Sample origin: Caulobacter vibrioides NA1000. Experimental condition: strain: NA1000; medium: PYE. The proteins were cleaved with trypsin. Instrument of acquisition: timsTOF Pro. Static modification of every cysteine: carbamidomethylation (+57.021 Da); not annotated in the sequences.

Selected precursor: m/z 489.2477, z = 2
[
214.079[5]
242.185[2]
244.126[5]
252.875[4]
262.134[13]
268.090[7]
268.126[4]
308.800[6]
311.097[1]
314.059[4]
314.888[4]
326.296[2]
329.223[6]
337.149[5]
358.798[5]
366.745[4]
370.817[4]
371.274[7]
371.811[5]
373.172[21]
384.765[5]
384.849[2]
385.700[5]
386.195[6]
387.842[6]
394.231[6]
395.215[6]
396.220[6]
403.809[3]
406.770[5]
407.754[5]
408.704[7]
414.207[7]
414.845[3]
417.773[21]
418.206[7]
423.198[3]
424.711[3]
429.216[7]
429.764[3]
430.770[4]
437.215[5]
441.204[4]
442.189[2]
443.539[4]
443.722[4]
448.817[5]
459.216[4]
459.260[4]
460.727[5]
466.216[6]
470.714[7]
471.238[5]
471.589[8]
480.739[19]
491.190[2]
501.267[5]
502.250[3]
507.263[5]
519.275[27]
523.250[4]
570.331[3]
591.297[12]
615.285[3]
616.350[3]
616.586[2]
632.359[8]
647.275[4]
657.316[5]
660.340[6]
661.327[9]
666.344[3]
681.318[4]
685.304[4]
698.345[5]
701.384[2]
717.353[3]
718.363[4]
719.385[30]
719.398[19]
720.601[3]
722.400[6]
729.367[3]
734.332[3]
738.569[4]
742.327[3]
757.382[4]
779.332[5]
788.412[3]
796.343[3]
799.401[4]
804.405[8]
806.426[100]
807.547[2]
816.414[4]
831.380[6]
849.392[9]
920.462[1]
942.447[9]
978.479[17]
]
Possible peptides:
* GNSSLKEDK - 99%
Modified residues: none
Calculated monoisotopic mass: 976.4825 Da
Precursor mass error: -1.7 ppm
Matched intensity: 34%
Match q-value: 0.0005
Protein: Outer membrane protein assembly factor BamA (bamA, A0A0H3C9L0)
Residues: 119-127
Measured neutral mass: 976.481 Da
Ions assigned: y2-18 (244.126), y3-18 (373.172), b5-18 (441.204), b5-17 (442.189), b5 (459.216), precursor-17^2 (480.739), y4-18 (501.267), y4-17 (502.250), y4 (519.275), y5 (632.359), b7-18 (698.345), y6-18 (701.384), y6 (719.398), y7-18 (788.412), y7 (806.426), b8 (831.380), y8 (920.462)